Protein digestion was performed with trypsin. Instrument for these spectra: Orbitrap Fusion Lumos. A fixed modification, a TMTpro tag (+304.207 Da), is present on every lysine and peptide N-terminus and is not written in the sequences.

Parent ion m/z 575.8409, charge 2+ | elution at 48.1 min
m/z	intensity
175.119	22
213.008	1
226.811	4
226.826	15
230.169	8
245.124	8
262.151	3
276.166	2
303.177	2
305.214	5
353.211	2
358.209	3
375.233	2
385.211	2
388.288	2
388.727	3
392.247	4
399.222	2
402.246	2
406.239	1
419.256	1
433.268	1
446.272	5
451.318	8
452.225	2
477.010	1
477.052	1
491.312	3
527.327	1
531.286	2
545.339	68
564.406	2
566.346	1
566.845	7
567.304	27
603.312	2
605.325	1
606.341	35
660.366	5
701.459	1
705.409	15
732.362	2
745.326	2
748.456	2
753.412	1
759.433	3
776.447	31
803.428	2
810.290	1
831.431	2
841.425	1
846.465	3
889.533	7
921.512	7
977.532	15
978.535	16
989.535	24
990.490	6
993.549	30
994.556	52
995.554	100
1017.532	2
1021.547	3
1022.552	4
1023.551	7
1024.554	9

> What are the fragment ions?
y1+ = 175.119, y2+ = 262.151, y3+ = 375.233, y4+ = 446.272, y5+ = 545.339, y6+ = 660.366, y7+ = 759.433, b1+ = 392.247, b2+ = 491.312, b3+ = 606.341, b4+ = 705.409, b5+ = 776.447, b6+ = 889.533, y2-NH3+ = 245.124, y3-NH3+ = 358.209, y5-H2O+ = 527.327, a5+ = 748.456, internal-VDVA = 385.211, internal-DVAI = 399.222, cleaved tag = 305.214

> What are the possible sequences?
SVDVAISR (99%)

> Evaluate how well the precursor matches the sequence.
Referenced to the computed m/z of 575.8412, the error is -0.5 ppm.

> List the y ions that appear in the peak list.
y1, y2, y3, y4, y5, y6 and y7.